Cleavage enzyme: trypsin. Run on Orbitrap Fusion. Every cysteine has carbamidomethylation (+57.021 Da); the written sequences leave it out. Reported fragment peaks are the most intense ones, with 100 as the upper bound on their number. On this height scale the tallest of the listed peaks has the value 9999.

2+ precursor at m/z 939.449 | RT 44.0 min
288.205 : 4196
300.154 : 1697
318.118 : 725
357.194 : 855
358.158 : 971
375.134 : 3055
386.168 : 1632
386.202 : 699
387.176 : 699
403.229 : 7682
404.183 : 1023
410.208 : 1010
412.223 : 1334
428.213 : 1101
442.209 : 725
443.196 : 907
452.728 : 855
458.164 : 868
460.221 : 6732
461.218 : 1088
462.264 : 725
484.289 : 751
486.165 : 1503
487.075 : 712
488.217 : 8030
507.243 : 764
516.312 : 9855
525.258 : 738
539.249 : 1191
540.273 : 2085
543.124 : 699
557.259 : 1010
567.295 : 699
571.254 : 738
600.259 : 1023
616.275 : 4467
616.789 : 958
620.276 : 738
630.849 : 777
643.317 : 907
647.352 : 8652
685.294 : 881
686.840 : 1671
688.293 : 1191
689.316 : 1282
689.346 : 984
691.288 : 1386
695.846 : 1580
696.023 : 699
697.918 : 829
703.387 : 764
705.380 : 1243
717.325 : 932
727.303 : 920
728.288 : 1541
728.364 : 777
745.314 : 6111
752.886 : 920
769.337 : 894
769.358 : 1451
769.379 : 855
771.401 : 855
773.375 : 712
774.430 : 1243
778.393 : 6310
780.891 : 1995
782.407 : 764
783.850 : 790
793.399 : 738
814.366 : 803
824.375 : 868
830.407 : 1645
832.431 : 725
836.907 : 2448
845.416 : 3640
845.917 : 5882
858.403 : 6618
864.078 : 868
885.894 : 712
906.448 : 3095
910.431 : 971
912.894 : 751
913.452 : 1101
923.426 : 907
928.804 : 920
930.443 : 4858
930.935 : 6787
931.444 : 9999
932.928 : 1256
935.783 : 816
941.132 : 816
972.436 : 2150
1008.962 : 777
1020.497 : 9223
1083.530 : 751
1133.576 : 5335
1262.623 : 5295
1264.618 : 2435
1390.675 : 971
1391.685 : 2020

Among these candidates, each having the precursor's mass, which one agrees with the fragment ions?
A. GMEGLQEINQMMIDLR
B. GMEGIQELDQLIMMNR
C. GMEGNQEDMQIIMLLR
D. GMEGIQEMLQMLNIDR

Answer A: GMEGLQEINQMMIDLR. Matches (b and y ions) = 20 for A, 14 for B, 5 for C and 13 for D.

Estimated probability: 99%
Identified fragments: y2 at 288.205, y3 at 403.229, y4 at 516.312, y5 at 647.352, y6 at 778.393, y7 at 906.448, y8 at 1020.497, y9 at 1133.576, y9 2+ at 567.295, y10 at 1262.623, y11 at 1390.675, y11 2+ at 695.846, y13 2+ at 780.891, y14 2+ at 845.416, b4 at 375.134, b5 at 488.217, b6 at 616.275, b7 at 745.314, b8 at 858.403, b9 at 972.436, y3-NH3 at 386.202, y11-H2O 2+ at 686.840, y14-NH3 2+ at 836.907, b7-H2O at 727.303, b7-NH3 at 728.288, a5 at 460.221, a7 at 717.325, a8 at 830.407, prec-H2O 2+ at 930.443, prec-NH3 2+ at 930.935, int. EGL at 300.154, int. EGLQ at 428.213, y14 2+ isotope at 845.917, prec-NH3 2+ isotope at 931.444